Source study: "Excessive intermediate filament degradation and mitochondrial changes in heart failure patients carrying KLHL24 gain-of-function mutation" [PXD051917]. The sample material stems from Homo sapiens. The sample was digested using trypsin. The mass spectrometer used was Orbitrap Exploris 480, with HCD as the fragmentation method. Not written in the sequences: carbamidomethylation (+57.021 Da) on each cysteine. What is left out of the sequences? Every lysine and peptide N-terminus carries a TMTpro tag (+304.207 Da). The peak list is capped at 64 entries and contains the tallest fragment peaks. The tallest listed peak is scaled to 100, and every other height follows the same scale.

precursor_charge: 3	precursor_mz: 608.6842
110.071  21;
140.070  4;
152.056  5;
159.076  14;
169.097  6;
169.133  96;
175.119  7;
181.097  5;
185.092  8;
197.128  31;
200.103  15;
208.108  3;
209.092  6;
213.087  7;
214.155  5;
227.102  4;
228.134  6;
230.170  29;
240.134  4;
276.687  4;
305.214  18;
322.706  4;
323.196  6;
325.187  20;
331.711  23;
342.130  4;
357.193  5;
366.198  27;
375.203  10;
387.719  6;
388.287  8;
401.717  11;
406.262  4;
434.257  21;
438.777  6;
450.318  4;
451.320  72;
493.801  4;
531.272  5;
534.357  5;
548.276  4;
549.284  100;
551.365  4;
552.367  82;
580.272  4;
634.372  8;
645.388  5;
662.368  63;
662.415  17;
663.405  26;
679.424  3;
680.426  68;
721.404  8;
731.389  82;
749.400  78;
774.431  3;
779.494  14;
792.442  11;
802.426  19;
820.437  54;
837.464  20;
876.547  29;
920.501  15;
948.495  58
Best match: EDLSAQPVQTK (confidence 99%)
PTMs: only the fixed ones; Formula: C67[13C]14H136N16[15N]4O26; Calculated mass: 1823.0286 Da; Precursor mass error: +1.2 ppm; Explained intensity: 82%; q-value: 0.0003; Species: Homo sapiens; Neutral mass: 1823.031 Da
Assigned peaks:
159.076	int SA
169.133	int PV-CO
197.128	int PV
200.103	int AQ
228.134	int VQ
276.687	y2 2+
305.214	intact tag
325.187	int QPV
331.711	y3-H2O 2+
406.262	a1
434.257	b1
438.777	y5 2+
451.320	y1
493.801	y6-H2O 2+
531.272	b2-H2O
534.357	y2-H2O
549.284	b2
552.367	y2
634.372	a3
662.368	b3
662.415	y3-H2O
663.405	y3-NH3
680.426	y3
721.404	a4
731.389	b4-H2O
749.400	b4
779.494	y4
792.442	a5
802.426	b5-H2O
820.437	b5
876.547	y5
920.501	a6
948.495	b6